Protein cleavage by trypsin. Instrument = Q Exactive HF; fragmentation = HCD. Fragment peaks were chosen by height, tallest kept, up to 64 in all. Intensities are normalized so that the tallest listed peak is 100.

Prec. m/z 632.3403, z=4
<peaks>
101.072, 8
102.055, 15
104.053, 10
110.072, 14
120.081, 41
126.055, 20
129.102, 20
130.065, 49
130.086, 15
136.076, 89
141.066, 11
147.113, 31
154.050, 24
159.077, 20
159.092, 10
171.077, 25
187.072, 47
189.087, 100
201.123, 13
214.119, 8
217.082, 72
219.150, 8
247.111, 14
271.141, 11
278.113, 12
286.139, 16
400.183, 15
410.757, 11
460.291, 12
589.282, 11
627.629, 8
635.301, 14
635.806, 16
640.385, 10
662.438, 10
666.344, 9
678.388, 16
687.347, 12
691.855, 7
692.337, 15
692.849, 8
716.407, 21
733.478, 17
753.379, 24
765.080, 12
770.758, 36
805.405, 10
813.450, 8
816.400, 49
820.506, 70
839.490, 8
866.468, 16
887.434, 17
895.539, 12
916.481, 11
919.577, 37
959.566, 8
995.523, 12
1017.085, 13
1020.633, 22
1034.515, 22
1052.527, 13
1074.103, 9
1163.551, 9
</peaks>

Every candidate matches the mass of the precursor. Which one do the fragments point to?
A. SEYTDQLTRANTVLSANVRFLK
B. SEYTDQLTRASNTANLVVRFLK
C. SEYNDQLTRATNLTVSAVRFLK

The peptide is SEYNDQLTRATNLTVSAVRFLK (C). Per candidate, the matched b and y ions number 6 for A, 6 for B and 16 for C.

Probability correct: 99%
Peak assignments: a2 189.087 | Y immonium 136.076 | b2 217.082 | y7 820.506 | F immonium 120.081 | y8 919.577 | y20+++ 770.758 | y1 147.113 | y9 1020.633 | y19+++ 716.407 | SA internal 159.077 | y1-H2O 129.102 | y6 733.478 | y18+++ 678.388 | E immonium 102.055 | y1-NH3 130.086 | TV internal 201.123 | y18++ 1017.085 | y16++ 895.539 | YN internal 278.113 | y8++ 460.291 | SA-H2O internal 141.066 | y7++ 410.757 | y5 662.438 | y19++ 1074.103 | y17++ 959.566 | Q immonium 101.072
Likely also present: GEVFSVLEFAPSNHSFK, 3+, precursor 632.32. Ions: b2 187.072 | b3 286.139 | y7 816.400 | y8 887.434 | y9 1034.515 | y10 1163.551